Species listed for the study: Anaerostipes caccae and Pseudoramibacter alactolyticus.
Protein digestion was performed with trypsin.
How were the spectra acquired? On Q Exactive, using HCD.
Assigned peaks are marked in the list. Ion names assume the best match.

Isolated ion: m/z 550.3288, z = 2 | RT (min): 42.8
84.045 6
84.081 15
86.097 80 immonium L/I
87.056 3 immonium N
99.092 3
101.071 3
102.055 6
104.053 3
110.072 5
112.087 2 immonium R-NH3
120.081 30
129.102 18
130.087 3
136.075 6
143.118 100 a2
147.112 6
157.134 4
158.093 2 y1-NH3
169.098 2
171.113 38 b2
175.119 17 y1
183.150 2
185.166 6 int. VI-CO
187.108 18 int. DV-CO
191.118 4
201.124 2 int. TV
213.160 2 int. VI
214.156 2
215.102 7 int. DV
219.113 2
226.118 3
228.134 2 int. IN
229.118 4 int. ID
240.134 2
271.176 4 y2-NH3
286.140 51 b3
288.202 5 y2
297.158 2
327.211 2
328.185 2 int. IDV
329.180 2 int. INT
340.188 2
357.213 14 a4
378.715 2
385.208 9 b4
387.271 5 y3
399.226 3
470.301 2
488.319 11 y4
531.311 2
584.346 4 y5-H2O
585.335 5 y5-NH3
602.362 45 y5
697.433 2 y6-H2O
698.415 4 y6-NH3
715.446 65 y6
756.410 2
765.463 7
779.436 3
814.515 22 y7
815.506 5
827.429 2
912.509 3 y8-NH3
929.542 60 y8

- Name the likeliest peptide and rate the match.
  GIDVINTVLR (99%)

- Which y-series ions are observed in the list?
  y1, y2, y3, y4, y5, y6, y7 and y8.

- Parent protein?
  Phage XkdN-like protein (ANACAC_00609, B0MAN4, Anaerostipes caccae), residues 129 to 138.

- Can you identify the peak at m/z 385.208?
  m/z 385.208 is b4: the first 4 residues (GIDV), charge 1+.

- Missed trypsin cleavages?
  No missed cleavages.